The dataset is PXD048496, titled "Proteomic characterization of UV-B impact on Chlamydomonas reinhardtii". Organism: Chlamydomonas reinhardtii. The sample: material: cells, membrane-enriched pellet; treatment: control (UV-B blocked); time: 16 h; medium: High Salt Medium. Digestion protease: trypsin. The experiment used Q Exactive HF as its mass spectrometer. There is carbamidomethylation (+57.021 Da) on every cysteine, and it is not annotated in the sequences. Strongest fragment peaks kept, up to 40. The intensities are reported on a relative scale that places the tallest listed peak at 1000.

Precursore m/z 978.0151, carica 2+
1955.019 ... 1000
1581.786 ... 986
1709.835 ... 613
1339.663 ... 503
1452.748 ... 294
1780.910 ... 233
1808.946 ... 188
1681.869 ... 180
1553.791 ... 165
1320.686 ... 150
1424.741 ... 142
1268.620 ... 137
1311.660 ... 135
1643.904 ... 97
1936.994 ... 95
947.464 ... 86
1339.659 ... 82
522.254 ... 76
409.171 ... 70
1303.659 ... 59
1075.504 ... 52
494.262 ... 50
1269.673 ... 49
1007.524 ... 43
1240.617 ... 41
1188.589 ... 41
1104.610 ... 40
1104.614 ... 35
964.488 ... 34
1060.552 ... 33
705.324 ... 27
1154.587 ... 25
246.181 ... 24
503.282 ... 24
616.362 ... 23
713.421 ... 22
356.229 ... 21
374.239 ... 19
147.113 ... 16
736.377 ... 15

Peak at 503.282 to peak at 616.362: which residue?
Peak-to-peak difference 113.080; matches leucine or isoleucine (L/I), residue mass 113.084.

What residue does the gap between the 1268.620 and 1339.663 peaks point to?
Here the gap is 71.043, a match for alanine (A) with its residue mass of 71.037.

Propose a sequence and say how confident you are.
  (-17.03)-QEAPLITDRFNALEQVK (prob. 99%)

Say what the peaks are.
  147.11 y1
  246.18 y2
  356.23 y3-H2O
  374.24 y3
  409.17 b4
  494.26 a5
  503.28 y4
  522.25 b5
  616.36 y5
  736.38 b7
  1007.52 b9
  1104.61 y9
  1154.59 b10
  1268.62 b11
  1303.66 y11-NH3
  1311.66 a12
  1320.69 y11
  1339.66 b12
  1452.75 b13
  1553.79 a14
  1581.79 b14
  1643.90 y14
  1709.84 b15
  1955.02 p

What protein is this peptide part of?
Cytochrome b559 subunit alpha (psbE, P48268), residues 61 to 77.

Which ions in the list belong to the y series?
y1, y2, y3, y4, y5, y9, y11 and y14.

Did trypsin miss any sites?
1 missed: after R9.

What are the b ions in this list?
b4, b5, b7, b9, b10, b11, b12, b13, b14 and b15.